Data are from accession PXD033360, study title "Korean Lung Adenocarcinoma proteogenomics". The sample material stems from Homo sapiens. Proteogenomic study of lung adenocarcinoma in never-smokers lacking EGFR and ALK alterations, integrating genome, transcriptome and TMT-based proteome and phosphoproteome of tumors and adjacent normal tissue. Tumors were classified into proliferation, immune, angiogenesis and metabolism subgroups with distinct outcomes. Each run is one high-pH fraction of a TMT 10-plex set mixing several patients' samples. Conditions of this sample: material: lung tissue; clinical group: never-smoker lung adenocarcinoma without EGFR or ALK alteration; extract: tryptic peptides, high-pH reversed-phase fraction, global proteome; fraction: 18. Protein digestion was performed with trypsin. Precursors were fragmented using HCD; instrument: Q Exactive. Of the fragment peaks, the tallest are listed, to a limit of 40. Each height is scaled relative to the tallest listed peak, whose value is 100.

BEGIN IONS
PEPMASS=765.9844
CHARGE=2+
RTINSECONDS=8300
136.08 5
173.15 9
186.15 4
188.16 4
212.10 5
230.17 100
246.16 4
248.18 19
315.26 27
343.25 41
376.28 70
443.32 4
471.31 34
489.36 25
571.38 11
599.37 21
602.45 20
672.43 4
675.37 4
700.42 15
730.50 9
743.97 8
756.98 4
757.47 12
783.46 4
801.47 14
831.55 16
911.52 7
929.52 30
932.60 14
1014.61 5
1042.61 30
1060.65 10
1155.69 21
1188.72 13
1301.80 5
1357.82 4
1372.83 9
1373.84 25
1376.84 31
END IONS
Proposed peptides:
1. (tmt)-LQQTTQLIK(tmt) [99%]
Theoretical neutral mass: 1529.9547 Da; Precursor error: -0.3 ppm; Share of listed intensity explained: 81%; From protein: Gamma-taxilin (TXLNG, Q9NUQ3); Location: 308-316; Observed mass: 1529.954 Da; Order taken from the database: none
Fragment annotation: 230.17 -> intact tag; 315.26 -> a1+; 343.25 -> b1+; 376.28 -> y1+; 443.32 -> a2+; 471.31 -> b2+; 489.36 -> y2+; 571.38 -> a3+; 599.37 -> b3+; 602.45 -> y3+; 672.43 -> a4+; 700.42 -> b4+; 730.50 -> y4+; 756.98 -> parent-H2O++; 757.47 -> parent-NH3++; 783.46 -> b5-H2O+; 801.47 -> b5+; 831.55 -> y5+; 911.52 -> b6-H2O+; 929.52 -> b6+; 932.60 -> y6+; 1014.61 -> a7+; 1042.61 -> b7+; 1060.65 -> y7+; 1155.69 -> b8+; 1188.72 -> y8+